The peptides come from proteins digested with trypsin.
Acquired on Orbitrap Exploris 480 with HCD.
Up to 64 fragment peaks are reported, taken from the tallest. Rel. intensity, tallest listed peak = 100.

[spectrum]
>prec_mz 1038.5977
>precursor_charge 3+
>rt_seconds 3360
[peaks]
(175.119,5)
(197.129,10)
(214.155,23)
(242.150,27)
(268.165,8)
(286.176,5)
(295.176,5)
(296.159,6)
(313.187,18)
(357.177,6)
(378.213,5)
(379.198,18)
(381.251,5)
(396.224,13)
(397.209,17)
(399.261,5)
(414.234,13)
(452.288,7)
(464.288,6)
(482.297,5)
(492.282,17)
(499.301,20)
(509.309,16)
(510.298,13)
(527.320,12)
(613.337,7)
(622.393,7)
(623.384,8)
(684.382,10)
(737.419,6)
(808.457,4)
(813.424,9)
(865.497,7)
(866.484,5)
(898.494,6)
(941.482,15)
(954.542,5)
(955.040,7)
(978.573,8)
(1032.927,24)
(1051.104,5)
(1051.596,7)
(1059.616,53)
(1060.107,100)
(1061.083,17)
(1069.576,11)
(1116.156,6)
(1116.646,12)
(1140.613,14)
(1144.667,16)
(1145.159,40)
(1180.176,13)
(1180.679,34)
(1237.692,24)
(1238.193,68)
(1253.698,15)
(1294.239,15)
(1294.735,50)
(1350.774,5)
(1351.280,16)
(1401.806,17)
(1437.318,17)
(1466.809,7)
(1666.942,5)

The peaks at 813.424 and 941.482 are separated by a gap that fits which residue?
They sit 128.058 apart, and that matches glutamine (Q) (residue mass 128.059).

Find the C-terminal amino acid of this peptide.
R, arginine.

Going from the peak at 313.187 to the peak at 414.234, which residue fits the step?
It works out to 101.047, which fits threonine (T) (residue mass 101.048).

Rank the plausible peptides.
QLATLIDAGLPLLQSLNVLAKQEANPNLR, near certain, 99%

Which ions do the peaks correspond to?
y1 = 175.12, a2 = 214.16, b2 = 242.15, GLP internal = 268.17, LAT internal = 286.18, b3-H2O = 295.18, b3-NH3 = 296.16, b3 = 313.19, IDAG internal = 357.18, GLPL internal = 381.25, b4-H2O = 396.22, b4-NH3 = 397.21, LATL internal = 399.26, b4 = 414.23, PLLQ internal = 452.29, y4 = 499.30, b5-H2O = 509.31, b5-NH3 = 510.30, b5 = 527.32, y5 = 613.34, b6-H2O = 622.39, y6 = 684.38, b7-H2O = 737.42, b8-H2O = 808.46, y7 = 813.42, y8 = 941.48, y17++ = 954.54, y17++ M+1 = 955.04, parent-NH3+++ = 1032.93, y19++ = 1059.62, y9 = 1069.58, y20++ = 1116.16, y10 = 1140.61, y21++ = 1144.67, y22++ = 1180.18, y22++ M+1 = 1180.68, y23++ = 1237.69, y23++ M+1 = 1238.19, y11 = 1253.70, y24++ = 1294.24, y25++ = 1350.77, y13 = 1466.81

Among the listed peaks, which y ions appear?
y1, y4, y5, y6, y7, y8, y9, y10, y11, y13, y17, y19, y20, y21, y22, y23, y24 and y25.

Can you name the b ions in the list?
b2, b3, b4 and b5.

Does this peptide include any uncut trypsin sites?
Cleavage was missed after K21, for a total of 1.

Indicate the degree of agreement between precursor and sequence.
Taking 1038.5942 as the calculated m/z, the error equals +3.3 ppm.